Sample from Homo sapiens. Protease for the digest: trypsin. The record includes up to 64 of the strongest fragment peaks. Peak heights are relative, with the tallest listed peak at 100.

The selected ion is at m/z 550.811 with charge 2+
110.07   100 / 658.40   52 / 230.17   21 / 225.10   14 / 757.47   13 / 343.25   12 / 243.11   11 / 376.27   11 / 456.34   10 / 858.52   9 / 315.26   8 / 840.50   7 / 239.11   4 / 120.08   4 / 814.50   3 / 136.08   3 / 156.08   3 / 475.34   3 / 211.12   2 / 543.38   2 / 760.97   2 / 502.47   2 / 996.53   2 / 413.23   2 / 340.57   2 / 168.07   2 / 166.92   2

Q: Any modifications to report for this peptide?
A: Yes, it carries a TMT 6/10/11-plex tag on the N-terminus.

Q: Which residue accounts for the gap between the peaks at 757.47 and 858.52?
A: That is a gap of 101.05, so it matches threonine (T) (residue mass 101.05).

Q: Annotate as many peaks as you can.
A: 243.11 y2 +HS, 343.25 b1 +[TMT6plex]-I, 456.34 b2 +L, 543.38 b3 +S, 658.40 b4 +D, 757.47 b5 +V, 858.52 b6 +T, 225.10 y2-H2O, 840.50 b6-H2O, 315.26 a1, 211.12 internal TH-CO, 239.11 internal TH, 110.07 imm(H), 230.17 whole tag

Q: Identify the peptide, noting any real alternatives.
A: [TMT6plex]-ILSDVTHS
Confidence: secure

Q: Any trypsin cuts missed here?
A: No site was missed.

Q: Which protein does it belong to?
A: AP2-associated protein kinase 1 (AAK1, Q2M2I8), residues 635 to 642.

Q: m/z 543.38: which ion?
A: You are looking at b3 at m/z 543.38, which corresponds to the first 3 residues (ILS), charge 1+.